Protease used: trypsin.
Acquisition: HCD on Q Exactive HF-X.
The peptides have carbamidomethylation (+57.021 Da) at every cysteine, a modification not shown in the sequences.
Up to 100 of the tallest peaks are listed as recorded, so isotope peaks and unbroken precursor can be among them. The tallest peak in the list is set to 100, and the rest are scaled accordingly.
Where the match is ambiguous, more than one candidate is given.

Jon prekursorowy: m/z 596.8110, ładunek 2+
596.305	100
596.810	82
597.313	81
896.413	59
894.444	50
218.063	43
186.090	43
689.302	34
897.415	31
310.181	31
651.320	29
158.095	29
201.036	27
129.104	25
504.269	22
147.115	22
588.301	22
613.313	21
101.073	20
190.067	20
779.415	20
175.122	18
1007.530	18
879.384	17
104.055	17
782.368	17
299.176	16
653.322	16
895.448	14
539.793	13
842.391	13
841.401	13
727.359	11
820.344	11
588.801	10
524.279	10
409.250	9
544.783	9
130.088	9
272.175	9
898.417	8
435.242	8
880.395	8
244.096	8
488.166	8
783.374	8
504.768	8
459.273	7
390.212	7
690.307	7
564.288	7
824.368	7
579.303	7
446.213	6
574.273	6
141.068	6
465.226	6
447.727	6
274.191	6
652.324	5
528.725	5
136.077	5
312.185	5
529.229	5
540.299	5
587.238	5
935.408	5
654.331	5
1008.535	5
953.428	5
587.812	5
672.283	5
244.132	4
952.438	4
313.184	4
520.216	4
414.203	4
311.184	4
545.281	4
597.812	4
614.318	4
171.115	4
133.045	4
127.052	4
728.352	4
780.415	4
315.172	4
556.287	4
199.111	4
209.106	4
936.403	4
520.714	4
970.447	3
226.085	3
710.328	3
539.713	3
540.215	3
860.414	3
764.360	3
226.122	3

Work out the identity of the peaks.
136.077 immonium Y, 158.095 a2, 175.122 y1, 186.090 b2, 272.175 y2, 299.176 b3, 315.172 b6^2, 390.212 y6^2, 414.203 b4, 435.242 y3, 447.727 y7^2, 504.269 y8^2, 504.768 y8^2 M+1, 539.793 y9^2, 540.299 y9^2 M+1, 564.288 y4, 588.301 parent-NH3^2, 588.801 parent-NH3^2 M+1, 596.810 parent^2, 597.313 parent^2 M+1, 597.812 parent^2 M+2, 651.320 y5, 652.324 y5 M+1, 779.415 y6, 780.415 y6 M+1, 894.444 y7, 895.448 y7 M+1, 1007.530 y8, 1008.535 y8 M+1

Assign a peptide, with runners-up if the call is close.
NAIDKSEYPR [0.99]

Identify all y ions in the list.
y1, y2, y3, y4, y5, y6, y7, y8 and y9.